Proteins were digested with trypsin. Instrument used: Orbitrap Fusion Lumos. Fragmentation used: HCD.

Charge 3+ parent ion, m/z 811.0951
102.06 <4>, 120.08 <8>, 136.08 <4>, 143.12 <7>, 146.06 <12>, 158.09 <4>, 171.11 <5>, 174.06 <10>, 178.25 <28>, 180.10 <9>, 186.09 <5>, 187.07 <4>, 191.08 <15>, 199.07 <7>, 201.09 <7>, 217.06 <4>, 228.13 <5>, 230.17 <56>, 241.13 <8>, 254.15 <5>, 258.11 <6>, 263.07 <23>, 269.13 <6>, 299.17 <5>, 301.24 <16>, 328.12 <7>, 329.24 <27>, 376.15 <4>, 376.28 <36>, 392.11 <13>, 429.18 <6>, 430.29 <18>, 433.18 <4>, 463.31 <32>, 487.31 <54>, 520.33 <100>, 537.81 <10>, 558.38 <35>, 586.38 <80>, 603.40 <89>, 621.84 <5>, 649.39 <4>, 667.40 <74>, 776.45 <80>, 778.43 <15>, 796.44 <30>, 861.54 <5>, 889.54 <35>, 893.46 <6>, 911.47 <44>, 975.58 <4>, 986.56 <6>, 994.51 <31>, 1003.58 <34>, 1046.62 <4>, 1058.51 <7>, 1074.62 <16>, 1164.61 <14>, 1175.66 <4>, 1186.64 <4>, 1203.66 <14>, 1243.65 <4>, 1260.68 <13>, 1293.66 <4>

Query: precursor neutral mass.
2430.263 Da, obtained as 3 × (m/z − 1.00728).

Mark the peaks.
520.33 y3 | 776.45 b5 | 586.38 b4 | 667.40 y4 | 230.17 intact tag | 487.31 b3 | 911.47 y6 | 376.28 y1 | 889.54 b6 | 558.38 a4 | 1003.58 b7 | 463.31 y2 | 994.51 y7-CH4SO | 796.44 y5 | 329.24 b1 | 263.07 int. M(ox)D | 430.29 b2 | 301.24 a1 | 1074.62 b8 | 778.43 y5-H2O | 1203.66 b9 | 1164.61 y9-CH4SO | 1260.68 b10 | 392.11 int. M(ox)DE | 120.08 immonium F | 201.09 int. AE | 143.12 int. GL-CO | 1058.51 y7 | 258.11 int. AEG | 986.56 b7-NH3 | 893.46 y6-H2O | 861.54 a6 | 186.09 int. NA | 228.13 int. LN | 299.17 int. LNA | 171.11 int. GL | 376.15 int. LM(ox)D | 1175.66 a9 | 1293.66 y10-CH4SO | 433.18 int. GLM(ox)D | 649.39 y4-H2O | 102.06 immonium E | 187.07 int. EG | 158.09 int. NA-CO | 1046.62 a8 | 975.58 a7 | 1186.64 b9-NH3 | 1243.65 b10-NH3

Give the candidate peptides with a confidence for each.
(tmt)-VTGVW(kyn)LNAEGLM(ox)DEFGSK(tmt)
P(correct): 0.90
Lower-ranked matches: -

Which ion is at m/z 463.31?
The peak at m/z 463.31 is assigned to y2, which represents the last 2 residues (SK), charge 1+.